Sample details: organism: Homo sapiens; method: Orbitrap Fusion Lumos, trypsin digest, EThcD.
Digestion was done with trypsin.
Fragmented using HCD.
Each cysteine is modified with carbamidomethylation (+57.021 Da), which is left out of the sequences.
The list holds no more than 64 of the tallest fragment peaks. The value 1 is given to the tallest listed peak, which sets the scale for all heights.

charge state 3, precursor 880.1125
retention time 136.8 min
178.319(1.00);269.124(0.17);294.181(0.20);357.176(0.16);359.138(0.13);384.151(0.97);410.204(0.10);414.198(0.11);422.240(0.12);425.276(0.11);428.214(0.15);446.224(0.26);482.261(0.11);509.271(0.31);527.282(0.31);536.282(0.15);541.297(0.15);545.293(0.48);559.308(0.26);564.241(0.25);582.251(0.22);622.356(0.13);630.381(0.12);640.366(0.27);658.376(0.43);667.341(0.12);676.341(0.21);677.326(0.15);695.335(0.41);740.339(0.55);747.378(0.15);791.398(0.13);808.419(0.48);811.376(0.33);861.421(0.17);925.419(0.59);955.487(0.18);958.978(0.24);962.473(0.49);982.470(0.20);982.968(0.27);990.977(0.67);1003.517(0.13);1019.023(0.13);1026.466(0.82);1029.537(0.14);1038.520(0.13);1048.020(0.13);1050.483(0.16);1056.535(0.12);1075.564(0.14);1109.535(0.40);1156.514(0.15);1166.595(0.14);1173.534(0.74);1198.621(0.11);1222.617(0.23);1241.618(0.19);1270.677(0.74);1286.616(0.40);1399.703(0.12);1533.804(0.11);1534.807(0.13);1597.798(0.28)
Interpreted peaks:
m/z 294.181: y2
m/z 422.240: y3
m/z 536.282: y4
m/z 740.339: y6
m/z 811.376: y7
m/z 925.419: y8
m/z 1026.466: y9
m/z 1173.534: y10
m/z 1286.616: y11
m/z 1399.703: y12
m/z 1597.798: y14
m/z 990.977: y18++
m/z 545.293: b6
m/z 658.376: b7
m/z 676.341: y6-CH4SO
m/z 747.378: y7-CH4SO
m/z 861.421: y8-CH4SO
m/z 962.473: y9-CH4SO
m/z 1109.535: y10-CH4SO
m/z 1156.514: y10-NH3
m/z 1222.617: y11-CH4SO
m/z 1533.804: y14-CH4SO
m/z 958.978: y18-CH4SO++
m/z 982.470: y18-NH3++
m/z 1038.520: y19-H2O++
m/z 414.198: b5-H2O
m/z 527.282: b6-H2O
m/z 640.366: b7-H2O
m/z 630.381: a7
m/z 269.124: PGN internal
m/z 384.151: PGND internal
m/z 425.276: PTLL internal
m/z 582.251: PGNDPT internal
m/z 982.968: y18-NH3++ isotope
m/z 1534.807: y14-CH4SO isotope
Best hit: VASSSLIPGNDPTLLFTNAGM(ox)NQFK [0.99]
PTMs: oxidation on M21
Chemical formula: C116H184N30O38S
Theoretical neutral mass: 2637.3109 Da
Share of listed intensity explained: 62%
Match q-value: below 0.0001
Precursor neutral mass: 2637.316 Da
Residues whose order the peaks leave open: V1-L6, P8-D11, P12-T13, G20-M21, F24-K25